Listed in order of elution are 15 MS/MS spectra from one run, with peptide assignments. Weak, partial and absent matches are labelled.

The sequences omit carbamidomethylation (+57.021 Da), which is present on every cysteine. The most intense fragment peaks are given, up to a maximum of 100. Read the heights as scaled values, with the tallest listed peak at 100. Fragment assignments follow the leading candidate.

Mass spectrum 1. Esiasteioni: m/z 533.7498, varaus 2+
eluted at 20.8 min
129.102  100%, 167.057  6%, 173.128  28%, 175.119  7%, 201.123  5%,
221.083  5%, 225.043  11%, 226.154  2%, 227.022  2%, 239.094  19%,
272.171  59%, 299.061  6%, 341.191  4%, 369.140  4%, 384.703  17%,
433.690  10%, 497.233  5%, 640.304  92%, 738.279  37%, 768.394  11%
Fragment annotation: y6-H3PO4+ = 640.304, y2+ = 272.171, y6+ = 738.279, a2+ = 173.128, y7-H3PO4++ = 384.703, y7-H3PO4+ = 768.394, y7++ = 433.690, y1+ = 175.119, b2+ = 201.123, y3-H3PO4+ = 341.191, internal KP = 226.154
First choice: SIKPSDS(+79.97)PR [fairly high]

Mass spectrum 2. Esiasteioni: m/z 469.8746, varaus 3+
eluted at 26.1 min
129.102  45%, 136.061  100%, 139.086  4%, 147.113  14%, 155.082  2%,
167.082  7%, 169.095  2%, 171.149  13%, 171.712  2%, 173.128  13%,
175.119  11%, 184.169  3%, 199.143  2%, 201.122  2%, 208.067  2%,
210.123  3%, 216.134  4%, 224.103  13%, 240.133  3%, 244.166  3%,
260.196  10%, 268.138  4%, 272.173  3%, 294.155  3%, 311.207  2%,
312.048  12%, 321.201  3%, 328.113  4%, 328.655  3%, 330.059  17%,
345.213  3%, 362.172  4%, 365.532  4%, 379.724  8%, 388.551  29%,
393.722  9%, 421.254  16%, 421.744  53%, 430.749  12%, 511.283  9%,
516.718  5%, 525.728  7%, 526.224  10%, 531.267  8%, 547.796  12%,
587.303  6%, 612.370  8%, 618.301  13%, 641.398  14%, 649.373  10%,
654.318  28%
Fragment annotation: y1-H2O+ = 129.102, b5+ = 654.318, y1+ = 147.113, b4+ = 526.224, y2+ = 260.196, b9-H3PO4++ = 525.728, y5+ = 587.303, b2+ = 268.138, b6-H3PO4++ = 362.172, y5++ = 294.155
First choice: (-17.03)-QREEKS(+79.97)PDDLK [fairly high]

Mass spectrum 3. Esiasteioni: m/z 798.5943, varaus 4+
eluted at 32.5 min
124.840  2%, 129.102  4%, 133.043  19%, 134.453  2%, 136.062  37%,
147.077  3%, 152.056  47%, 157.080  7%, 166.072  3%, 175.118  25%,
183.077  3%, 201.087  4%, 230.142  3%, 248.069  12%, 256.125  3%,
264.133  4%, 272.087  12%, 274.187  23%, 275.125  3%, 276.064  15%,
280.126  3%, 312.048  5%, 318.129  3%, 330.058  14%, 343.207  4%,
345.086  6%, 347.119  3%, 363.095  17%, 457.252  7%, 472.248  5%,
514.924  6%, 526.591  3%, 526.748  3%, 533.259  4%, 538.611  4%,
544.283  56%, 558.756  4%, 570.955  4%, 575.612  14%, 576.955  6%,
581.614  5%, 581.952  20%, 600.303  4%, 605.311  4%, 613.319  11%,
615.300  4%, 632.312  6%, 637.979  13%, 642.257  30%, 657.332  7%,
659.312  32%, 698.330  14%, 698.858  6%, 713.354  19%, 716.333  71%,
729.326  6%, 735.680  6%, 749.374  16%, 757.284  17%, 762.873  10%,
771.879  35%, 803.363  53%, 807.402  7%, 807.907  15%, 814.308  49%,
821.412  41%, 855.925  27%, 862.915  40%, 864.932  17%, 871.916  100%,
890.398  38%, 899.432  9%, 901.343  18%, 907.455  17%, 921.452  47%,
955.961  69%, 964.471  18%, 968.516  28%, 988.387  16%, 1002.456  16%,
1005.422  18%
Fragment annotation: b15++ = 871.916, y7-H3PO4+ = 716.333, b17-H2O++ = 955.961, y5-H3PO4+ = 544.283, y8-H3PO4+ = 803.363, y7+ = 814.308, b16++ = 921.452, b15-H2O++ = 862.915, y9-H3PO4+ = 890.398, y6-H3PO4+ = 659.312, y5+ = 642.257, y1+ = 175.118, y2+ = 274.187, imm(C(cam)) = 133.043, b12++ = 713.354, y10-H3PO4+ = 1005.422, y8+ = 901.343, internal SCD = 363.095, y6+ = 757.284, y9+ = 988.387, internal CD = 276.064, internal SC = 248.069, b14++ = 807.402, y4-H3PO4+ = 457.252, internal SCD-H2O = 345.086, b15+++ = 581.614, b2+ = 201.087, b14+++ = 538.611, y3-H3PO4+ = 343.207, b2-H2O+ = 183.077, internal HH = 275.125, internal STE = 318.129, b3-H2O+ = 280.126, internal DSSG = 347.119
First choice: (+42.01)-ASPPHQQLLHHHSTEVSCDSSGDSNS(+79.97)VR [fairly high]

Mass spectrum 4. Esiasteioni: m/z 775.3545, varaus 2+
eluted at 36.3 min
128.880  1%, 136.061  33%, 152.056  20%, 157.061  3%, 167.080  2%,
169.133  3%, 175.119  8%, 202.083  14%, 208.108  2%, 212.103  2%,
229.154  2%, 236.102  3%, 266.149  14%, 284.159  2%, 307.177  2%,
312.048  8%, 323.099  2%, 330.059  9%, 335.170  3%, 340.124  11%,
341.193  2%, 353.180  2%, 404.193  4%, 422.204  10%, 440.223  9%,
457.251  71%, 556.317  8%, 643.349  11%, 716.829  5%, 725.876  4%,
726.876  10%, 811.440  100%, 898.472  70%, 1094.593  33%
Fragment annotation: y8+ = 811.440, y4+ = 457.251, y9+ = 898.472, y11+ = 1094.593, b2+ = 202.083, internal PVS-H2O = 266.149, y6+ = 643.349, y4-NH3+ = 440.223, y5+ = 556.317, y1+ = 175.119, internal PVS = 284.159
First choice: NSSS(+79.97)PVSPASVPGQR [fairly high]; alternatively NSS(+79.97)SPVSPASVPGQR [very low]
Same sequence; the site is what is uncertain.

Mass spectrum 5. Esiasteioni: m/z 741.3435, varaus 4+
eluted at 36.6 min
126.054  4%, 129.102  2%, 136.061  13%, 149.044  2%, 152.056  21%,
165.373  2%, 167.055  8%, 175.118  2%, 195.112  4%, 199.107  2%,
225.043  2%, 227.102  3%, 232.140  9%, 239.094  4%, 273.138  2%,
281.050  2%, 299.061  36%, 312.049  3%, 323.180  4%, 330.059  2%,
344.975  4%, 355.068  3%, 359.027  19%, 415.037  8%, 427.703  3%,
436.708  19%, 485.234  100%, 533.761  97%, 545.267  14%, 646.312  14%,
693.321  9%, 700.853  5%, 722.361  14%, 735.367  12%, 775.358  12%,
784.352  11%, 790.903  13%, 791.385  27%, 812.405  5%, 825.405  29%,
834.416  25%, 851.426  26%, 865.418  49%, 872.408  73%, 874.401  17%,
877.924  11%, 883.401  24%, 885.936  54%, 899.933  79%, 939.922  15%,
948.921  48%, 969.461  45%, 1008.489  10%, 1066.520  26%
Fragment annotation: y9++ = 485.234, y10++ = 533.761, b16-H3PO4++ = 899.933, y8+ = 872.408, b16++ = 948.921, y9+ = 969.461, b7-H3PO4+ = 791.385, y10+ = 1066.520, b15-H3PO4++ = 834.416, b15++ = 883.401, y8++ = 436.708, b15-H2O++ = 874.401, b16-H2O++ = 939.922, y6+ = 646.312, y5+ = 545.267, internal PRPQQD = 722.361, y7+ = 775.358, b13-H3PO4++ = 735.367, b13++ = 784.352, y2+ = 232.140, internal PP = 195.112, b3-H3PO4+ = 323.180, internal EP = 227.102, y8-H2O++ = 427.703, internal PT = 199.107, y1+ = 175.118, y5++ = 273.138
First choice: S(+79.97)PRPQQDPARPQEPTMPPPETPSEGR [fairly high]

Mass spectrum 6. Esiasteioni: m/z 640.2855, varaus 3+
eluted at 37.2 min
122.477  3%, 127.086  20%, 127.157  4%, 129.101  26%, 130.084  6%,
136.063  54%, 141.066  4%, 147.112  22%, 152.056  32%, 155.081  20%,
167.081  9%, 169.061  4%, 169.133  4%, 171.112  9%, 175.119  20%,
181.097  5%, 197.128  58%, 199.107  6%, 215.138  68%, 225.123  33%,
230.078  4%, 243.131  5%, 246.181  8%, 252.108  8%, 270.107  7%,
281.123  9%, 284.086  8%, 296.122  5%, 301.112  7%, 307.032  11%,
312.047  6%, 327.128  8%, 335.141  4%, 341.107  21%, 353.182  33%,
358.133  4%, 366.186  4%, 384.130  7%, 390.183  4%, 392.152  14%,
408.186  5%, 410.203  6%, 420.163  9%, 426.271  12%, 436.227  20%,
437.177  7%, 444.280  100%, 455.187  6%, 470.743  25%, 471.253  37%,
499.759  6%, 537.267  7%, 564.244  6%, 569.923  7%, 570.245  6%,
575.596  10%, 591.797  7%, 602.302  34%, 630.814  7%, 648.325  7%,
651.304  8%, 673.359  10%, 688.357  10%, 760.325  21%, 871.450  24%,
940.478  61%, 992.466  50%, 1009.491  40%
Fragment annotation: y4+ = 444.280, a2+ = 215.138, y9-H3PO4+ = 940.478, b3-H2O+ = 353.182, b2-H2O+ = 225.123, y1-H2O+ = 129.101, y9-H3PO4++ = 470.743, y8+ = 871.450, y1+ = 147.112, y8++ = 436.227, y4-H2O+ = 426.271, y2+ = 246.181, internal NDP = 327.128, internal DGP = 270.107, internal QGD = 301.112, b4-H2O+ = 410.203, y1-NH3+ = 130.084, b2+ = 243.131, internal QGDG = 358.133, internal GDG = 230.078
First choice: ELQGDGPPSS(+79.97)PTNDPTVK [fairly high]; alternatively ELQGDGPPS(+79.97)SPTNDPTVK [very low]
Same sequence; the site is what is uncertain.

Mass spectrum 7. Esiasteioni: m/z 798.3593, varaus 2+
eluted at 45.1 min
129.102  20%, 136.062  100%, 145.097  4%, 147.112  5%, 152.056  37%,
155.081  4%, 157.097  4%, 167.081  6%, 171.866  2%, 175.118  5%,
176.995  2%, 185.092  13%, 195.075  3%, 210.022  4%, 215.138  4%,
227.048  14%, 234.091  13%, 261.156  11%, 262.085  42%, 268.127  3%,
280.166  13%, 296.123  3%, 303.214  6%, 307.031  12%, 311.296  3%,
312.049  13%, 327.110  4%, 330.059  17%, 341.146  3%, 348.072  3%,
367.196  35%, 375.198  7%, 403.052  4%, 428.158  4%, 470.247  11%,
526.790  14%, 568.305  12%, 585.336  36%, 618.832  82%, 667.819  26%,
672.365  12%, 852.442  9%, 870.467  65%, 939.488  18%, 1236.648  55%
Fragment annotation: y12-H3PO4++ = 618.832, y8+ = 870.467, y12-H3PO4+ = 1236.648, b2+ = 262.085, y5+ = 585.336, y12++ = 667.819, y1-H2O+ = 129.102, y9-H3PO4+ = 939.488, y10-H3PO4++ = 526.790, internal PS = 185.092, a2+ = 234.091, y6+ = 672.365, y5-NH3+ = 568.305, y9-H3PO4++ = 470.247, y2+ = 261.156, y3+ = 375.198, internal PS-H2O = 167.081, y1+ = 147.112, b4-H2O+ = 428.158, internal PS-CO = 157.097
First choice: TCPSLS(+79.97)PTSPLNNK [high]

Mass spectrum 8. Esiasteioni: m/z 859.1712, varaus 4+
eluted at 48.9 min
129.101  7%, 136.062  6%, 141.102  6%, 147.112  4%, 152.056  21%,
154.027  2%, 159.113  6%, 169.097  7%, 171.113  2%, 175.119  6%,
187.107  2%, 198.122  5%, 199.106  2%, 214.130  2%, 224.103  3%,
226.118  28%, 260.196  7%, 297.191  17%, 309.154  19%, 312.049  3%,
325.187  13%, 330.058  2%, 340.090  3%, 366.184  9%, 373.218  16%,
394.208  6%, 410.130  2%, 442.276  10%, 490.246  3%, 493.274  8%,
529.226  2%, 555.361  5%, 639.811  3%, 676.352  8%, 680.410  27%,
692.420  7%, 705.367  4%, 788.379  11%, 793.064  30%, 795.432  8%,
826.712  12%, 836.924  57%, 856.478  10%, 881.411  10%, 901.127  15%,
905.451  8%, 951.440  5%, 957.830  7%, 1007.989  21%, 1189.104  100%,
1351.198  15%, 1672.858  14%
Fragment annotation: y21++ = 1189.104, y14++ = 836.924, y21+++ = 793.064, internal PQ = 226.118, y25+++ = 901.127, y25++ = 1351.198, internal PAGV = 325.187, b18++ = 881.411, y4+ = 442.276, y15++ = 905.451, internal PAPAGV = 493.274, internal PA = 169.097, y6+ = 692.420, internal PQPA = 394.208, internal PA-CO = 141.102, y1+ = 175.119, internal PQ-CO = 198.122, y5+ = 555.361, b3+ = 340.090, internal VA = 171.113
First choice: AST(+79.97)PQPAPAGVPALASQHPPEEEVHYHLPVAR [low]; alternatively AS(+79.97)TPQPAPAGVPALASQHPPEEEVHYHLPVAR [very low]
Same sequence; the site is what is uncertain.

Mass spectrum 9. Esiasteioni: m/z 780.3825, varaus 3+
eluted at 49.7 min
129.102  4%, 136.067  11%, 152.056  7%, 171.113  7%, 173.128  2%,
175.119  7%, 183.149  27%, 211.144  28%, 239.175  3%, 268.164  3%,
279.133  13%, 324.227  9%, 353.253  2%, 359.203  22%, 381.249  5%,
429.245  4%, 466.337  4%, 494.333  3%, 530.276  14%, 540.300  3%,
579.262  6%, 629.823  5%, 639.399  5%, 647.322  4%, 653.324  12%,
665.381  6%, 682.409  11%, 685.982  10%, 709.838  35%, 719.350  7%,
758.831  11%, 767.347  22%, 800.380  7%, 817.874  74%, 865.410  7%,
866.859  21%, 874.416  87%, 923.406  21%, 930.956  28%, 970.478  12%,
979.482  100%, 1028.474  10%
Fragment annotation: y18-H3PO4++ = 979.482, y16-H3PO4++ = 874.416, y15-H3PO4++ = 817.874, y13-H3PO4++ = 709.838, internal LP = 211.144, y17-H3PO4++ = 930.956, internal LP-CO = 183.149, y3+ = 359.203, y14-H3PO4++ = 767.347, y15++ = 866.859, y16++ = 923.406, y10-H3PO4++ = 530.276, y13++ = 758.831, y18+++ = 685.982, y18++ = 1028.474, internal LPL = 324.227, b2+ = 171.113, y1+ = 175.119, y7-H3PO4+ = 719.350, y10++ = 579.262, b4+ = 381.249, y12-H3PO4++ = 629.823, a5+ = 466.337, internal PLLTD = 540.300, internal GLP = 268.164, b5+ = 494.333, a4+ = 353.253
First choice: LGLPLLTDCAQPSRPHGS(+79.97)PSR [fairly high]; alternatively LGLPLLTDCAQPS(+79.97)RPHGSPSR [very low]
Same sequence; the site is what is uncertain.

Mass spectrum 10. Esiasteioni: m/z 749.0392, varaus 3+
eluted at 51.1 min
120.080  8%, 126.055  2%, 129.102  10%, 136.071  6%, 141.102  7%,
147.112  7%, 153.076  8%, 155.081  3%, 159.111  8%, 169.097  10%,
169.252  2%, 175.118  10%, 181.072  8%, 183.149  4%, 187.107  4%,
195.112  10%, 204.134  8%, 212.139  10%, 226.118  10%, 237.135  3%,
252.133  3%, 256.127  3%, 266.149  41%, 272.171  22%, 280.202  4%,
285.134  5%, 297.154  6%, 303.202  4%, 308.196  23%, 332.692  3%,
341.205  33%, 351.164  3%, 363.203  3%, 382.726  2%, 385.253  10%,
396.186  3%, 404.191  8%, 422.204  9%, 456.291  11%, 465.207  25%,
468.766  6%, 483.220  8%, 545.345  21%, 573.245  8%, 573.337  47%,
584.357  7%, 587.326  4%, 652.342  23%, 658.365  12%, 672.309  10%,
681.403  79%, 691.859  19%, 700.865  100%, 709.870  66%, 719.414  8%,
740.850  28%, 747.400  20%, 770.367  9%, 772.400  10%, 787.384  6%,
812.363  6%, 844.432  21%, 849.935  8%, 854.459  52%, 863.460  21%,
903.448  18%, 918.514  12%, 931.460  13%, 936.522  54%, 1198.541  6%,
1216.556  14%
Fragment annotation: y15-H3PO4++ = 700.865, y6+ = 681.403, y9+ = 936.522, y18-H3PO4++ = 854.459, internal PPAPPL = 573.337, internal PPA = 266.149, y6++ = 341.205, y15-H2O++ = 740.850, y14-H3PO4++ = 652.342, internal PPL = 308.196, y2+ = 272.171, b8+ = 747.400, y18++ = 903.448, y9-H2O+ = 918.514, y4+ = 456.291, internal PP = 195.112, y3+ = 385.253, internal PQ = 226.118, internal PA = 169.097, y1+ = 175.118, b5-H2O+ = 422.204, internal PA-CO = 141.102, y9++ = 468.766, internal PQA = 297.154, internal PPG = 252.133, internal PPAP = 363.203, y6-NH3++ = 332.692, internal PG = 155.081, b4-H2O+ = 351.164, internal PGT = 256.127, internal PPGSG = 396.186, y7-H2O++ = 382.726
First choice: SSPPAPPLPPGSGS(+79.97)PGTPQALPR [medium]; alternatively SSPPAPPLPPGS(+79.97)GSPGTPQALPR [very low]
Same sequence; the site is what is uncertain.

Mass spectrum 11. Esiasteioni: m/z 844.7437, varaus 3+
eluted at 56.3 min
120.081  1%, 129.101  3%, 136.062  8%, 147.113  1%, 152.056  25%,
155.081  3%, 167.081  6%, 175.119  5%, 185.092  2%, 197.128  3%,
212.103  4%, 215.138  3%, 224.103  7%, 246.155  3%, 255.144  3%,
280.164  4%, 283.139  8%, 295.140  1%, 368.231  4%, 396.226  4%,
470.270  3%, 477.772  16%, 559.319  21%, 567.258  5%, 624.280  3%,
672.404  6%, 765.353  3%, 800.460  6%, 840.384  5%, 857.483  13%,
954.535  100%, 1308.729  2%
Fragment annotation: y10+ = 954.535, y5+ = 559.319, y10++ = 477.772, y9+ = 857.483, internal PGGA = 283.139, internal PS-H2O = 167.081, y8+ = 800.460, y6+ = 672.404, y1+ = 175.119, internal PGGAL = 396.226, internal GPG = 212.103, y5++ = 280.164, internal PV = 197.128, internal GP = 155.081, internal PS = 185.092, y14+ = 1308.729
First choice: MTSS(+79.97)PVGPGTASAGPSLPGGALPTSVR [low]; alternatively MTS(+79.97)SPVGPGTASAGPSLPGGALPTSVR [very low]; alternatively MTSSPVGPGTAS(+79.97)AGPSLPGGALPTSVR [very low]; alternatively MT(+79.97)SSPVGPGTASAGPSLPGGALPTSVR [very low]
Same sequence; the site is what is uncertain.

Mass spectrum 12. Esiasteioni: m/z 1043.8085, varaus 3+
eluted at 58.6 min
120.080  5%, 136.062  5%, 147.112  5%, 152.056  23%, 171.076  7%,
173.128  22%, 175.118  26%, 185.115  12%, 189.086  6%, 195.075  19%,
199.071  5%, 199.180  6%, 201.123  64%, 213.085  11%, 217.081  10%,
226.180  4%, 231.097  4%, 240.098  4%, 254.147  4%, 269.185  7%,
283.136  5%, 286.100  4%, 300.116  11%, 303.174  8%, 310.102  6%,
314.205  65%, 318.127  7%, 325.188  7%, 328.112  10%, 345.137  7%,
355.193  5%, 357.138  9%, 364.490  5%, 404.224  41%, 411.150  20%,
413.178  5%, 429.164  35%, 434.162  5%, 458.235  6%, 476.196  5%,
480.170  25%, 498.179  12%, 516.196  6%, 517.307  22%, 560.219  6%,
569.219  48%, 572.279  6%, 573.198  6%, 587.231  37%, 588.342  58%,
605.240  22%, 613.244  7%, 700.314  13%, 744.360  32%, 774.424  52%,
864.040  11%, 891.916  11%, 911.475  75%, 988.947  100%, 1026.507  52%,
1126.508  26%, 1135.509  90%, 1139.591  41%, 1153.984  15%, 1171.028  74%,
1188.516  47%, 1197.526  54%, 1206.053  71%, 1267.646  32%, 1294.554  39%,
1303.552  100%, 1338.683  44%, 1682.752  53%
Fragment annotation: y19++ = 1135.509, y7+ = 911.475, y20++ = 1171.028, internal VT = 201.123, y5+ = 588.342, y13+ = 1682.752, y6+ = 774.424, y8+ = 1026.507, y11+ = 1338.683, y9+ = 1139.591, y3+ = 404.224, b6-H2O+ = 587.231, b4-H2O+ = 429.164, y10+ = 1267.646, y19-H2O++ = 1126.508, y1+ = 175.118, y4+ = 517.307, b6+ = 605.240, internal VT-CO = 173.128, b7-H2O+ = 700.314, b2-H2O+ = 213.085, b3-H2O+ = 328.112, internal TD = 217.081, y2+ = 303.174, internal TS-H2O = 171.076, internal SQE = 345.137, a3+ = 318.127, internal TS = 189.086, b5-H2O+ = 516.196, internal TD-H2O = 199.071, b2+ = 231.097
First choice: ETDTSALAAGSSQEVTY(+79.97)AQLDHWALTQR [low]; alternatively ETDTSALAAGSS(+79.97)QEVTYAQLDHWALTQR [very low]; alternatively ETDTSALAAGS(+79.97)SQEVTYAQLDHWALTQR [very low]; alternatively ETDTSALAAGSSQEVT(+79.97)YAQLDHWALTQR [very low]
Same sequence; the site is what is uncertain.

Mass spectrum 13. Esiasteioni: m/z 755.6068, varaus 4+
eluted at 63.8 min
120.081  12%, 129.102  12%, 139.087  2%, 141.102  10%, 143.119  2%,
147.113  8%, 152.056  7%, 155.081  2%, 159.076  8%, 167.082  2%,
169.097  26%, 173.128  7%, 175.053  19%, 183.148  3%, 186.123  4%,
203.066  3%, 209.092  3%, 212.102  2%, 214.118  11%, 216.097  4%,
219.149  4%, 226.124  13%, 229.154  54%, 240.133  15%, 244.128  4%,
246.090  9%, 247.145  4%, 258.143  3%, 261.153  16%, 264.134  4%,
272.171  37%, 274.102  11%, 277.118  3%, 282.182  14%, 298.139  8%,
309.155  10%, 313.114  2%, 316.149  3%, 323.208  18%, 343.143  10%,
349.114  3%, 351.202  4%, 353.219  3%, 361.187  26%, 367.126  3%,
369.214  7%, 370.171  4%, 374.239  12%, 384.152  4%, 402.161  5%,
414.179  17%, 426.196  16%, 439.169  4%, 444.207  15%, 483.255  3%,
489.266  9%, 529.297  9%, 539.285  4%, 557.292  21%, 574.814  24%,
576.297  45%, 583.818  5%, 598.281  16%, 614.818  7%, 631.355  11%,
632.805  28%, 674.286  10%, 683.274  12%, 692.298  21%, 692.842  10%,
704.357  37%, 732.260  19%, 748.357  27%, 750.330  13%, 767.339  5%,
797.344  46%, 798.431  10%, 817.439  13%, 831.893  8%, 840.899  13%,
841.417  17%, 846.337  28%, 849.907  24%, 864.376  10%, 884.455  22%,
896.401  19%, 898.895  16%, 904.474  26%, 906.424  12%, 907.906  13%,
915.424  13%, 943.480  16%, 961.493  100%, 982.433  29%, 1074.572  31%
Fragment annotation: y9+ = 961.493, y5+ = 576.297, y6+ = 704.357, y10+ = 1074.572, y8+ = 904.474, internal PPK = 323.208, b19-H2O++ = 898.895, y9-H2O+ = 943.480, y2+ = 261.153, internal PGSQLD = 598.281, internal SQLD = 444.207, internal LGS-H2O = 240.133, b16++ = 750.330, y7+ = 817.439, b19++ = 907.906, y1-H2O+ = 129.102, y3+ = 374.239, b18++ = 864.376, internal PPGG = 309.155, y4+ = 489.266, y1+ = 147.113, internal LDS-H2O = 298.139, b2+ = 159.076, b5-H3PO4+ = 402.161, y2-NH3+ = 244.128, internal PGSQ = 370.171, internal PGSQL = 483.255, internal LGS = 258.143, internal LDS = 316.149, internal PGG = 212.102
First choice: TGSSS(+79.97)PPGGPPKPGSQLDSMLGSLQSDLNK [low]; alternatively TGSS(+79.97)SPPGGPPKPGSQLDSMLGSLQSDLNK [very low]; alternatively TGS(+79.97)SSPPGGPPKPGSQLDSMLGSLQSDLNK [very low]
Same sequence; the site is what is uncertain.

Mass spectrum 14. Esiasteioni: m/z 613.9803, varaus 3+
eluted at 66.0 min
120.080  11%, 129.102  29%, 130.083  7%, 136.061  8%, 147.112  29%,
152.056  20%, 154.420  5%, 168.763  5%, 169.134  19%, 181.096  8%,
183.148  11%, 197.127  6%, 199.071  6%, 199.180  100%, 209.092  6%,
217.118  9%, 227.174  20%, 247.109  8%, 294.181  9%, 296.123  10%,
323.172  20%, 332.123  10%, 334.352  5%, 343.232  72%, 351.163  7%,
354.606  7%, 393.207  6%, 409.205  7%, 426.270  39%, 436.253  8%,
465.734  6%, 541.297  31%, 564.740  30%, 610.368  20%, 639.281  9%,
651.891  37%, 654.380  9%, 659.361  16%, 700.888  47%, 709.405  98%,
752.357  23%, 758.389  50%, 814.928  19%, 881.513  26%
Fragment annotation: a2+ = 199.180, y3+ = 343.232, y13-H3PO4++ = 758.389, y4-H3PO4+ = 426.270, y5-H3PO4+ = 541.297, y1-H2O+ = 129.102, y1+ = 147.112, y8-H3PO4+ = 881.513, y6+ = 752.357, y11-H3PO4++ = 610.368, b2+ = 227.174, y14-H3PO4++ = 814.928, internal PV-CO = 169.134, y11++ = 659.361, y6-H3PO4+ = 654.380, internal PV = 197.127
First choice: LLDT(+79.97)PIKNLLDT(+79.97)PVK [high]

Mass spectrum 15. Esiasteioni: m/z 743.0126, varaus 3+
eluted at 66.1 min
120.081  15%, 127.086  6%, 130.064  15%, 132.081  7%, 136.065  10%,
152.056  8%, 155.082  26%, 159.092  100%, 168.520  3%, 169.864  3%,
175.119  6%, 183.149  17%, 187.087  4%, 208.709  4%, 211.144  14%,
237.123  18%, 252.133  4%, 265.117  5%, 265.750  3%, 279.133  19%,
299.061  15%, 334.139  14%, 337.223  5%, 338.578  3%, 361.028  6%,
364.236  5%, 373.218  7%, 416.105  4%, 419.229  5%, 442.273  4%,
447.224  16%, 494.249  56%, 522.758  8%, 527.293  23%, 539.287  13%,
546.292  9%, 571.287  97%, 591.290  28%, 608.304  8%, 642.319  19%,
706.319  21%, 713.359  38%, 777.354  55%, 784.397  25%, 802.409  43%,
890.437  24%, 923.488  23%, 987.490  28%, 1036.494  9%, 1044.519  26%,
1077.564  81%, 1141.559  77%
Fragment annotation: imm(W) = 159.092, y11++ = 571.287, y11-CH4SO+ = 1077.564, y11+ = 1141.559, y9++ = 494.249, y7+ = 777.354, b8-H3PO4+ = 802.409, y7-CH4SO+ = 713.359, y5+ = 591.290, y9+ = 987.490, internal PG = 155.082, y10+ = 1044.519, y8+ = 890.437, y5-CH4SO+ = 527.293, y9-CH4SO+ = 923.488, y6+ = 706.319, y6-CH4SO+ = 642.319, a2+ = 237.123, internal PL-CO = 183.149, b4-H3PO4+ = 447.224, internal PL = 211.144, b3-H3PO4+ = 334.139, y11-CH4SO++ = 539.287, b5-H3PO4+ = 546.292, y10++ = 522.758, y3+ = 373.218, internal PG-CO = 127.086, y1+ = 175.119, b2+ = 265.117, internal PGP = 252.133
First choice: TYS(+79.97)LVGQAWPGPLADM(+15.99)APTR [fairly high]

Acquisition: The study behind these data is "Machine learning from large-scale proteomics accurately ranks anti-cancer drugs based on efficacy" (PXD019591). Source species: Homo sapiens. Sample details: material: cancer cell line. Protein digestion was performed with trypsin. Instrument | Q Exactive Plus.